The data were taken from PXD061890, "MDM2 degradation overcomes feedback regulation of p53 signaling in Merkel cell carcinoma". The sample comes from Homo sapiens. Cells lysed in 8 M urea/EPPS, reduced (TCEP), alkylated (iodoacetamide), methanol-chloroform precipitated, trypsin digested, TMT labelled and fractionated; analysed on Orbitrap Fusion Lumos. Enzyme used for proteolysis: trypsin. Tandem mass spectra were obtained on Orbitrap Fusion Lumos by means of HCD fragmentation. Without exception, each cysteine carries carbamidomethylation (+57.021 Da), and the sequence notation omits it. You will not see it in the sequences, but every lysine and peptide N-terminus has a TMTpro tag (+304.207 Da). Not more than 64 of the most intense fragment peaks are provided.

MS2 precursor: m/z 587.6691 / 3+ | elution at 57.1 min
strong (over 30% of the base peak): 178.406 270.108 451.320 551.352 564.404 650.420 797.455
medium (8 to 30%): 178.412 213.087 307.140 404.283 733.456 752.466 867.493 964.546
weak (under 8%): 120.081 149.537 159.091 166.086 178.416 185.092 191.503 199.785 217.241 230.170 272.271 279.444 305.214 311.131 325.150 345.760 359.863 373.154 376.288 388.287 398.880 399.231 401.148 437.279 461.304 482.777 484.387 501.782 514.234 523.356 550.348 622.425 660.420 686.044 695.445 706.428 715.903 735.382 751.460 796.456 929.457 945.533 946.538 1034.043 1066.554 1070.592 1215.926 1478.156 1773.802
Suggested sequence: VFVM(+15.99)PN(+0.98)GMLK (confidence 99%)
PTMs: oxidation on M4 and deamidation on N6; Calculated mass: 1759.9862 Da; Explained intensity: 66%; Bond coverage: 9 of 9; Protein match: Proteasome activator complex subunit 3 (PSME3, P61289); Location: 101-110; Species: Homo sapiens; Neutral mass: 1759.985 Da; Residues the ladder does not order: none
Assigned peaks: [(120.081, "Imm-F"), (185.092, "PN(+0.98)-CO internal"), (213.087, "PN(+0.98) internal"), (270.108, "PN(+0.98)G internal"), (305.214, "tag ion"), (376.288, "a(1)"), (401.148, "PN(+0.98)GM internal"), (404.283, "b(1)"), (451.320, "y(1)"), (482.777, "y(6)++"), (514.234, "PN(+0.98)GML internal"), (523.356, "a(2)"), (551.352, "b(2)"), (564.404, "y(2)"), (622.425, "a(3)"), (650.420, "b(3)"), (695.445, "y(3)"), (733.456, "b(4)-CH4SO"), (752.466, "y(4)"), (797.455, "b(4)"), (867.493, "y(5)"), (945.533, "b(6)-CH4SO"), (964.546, "y(6)"), (1066.554, "b(7)")]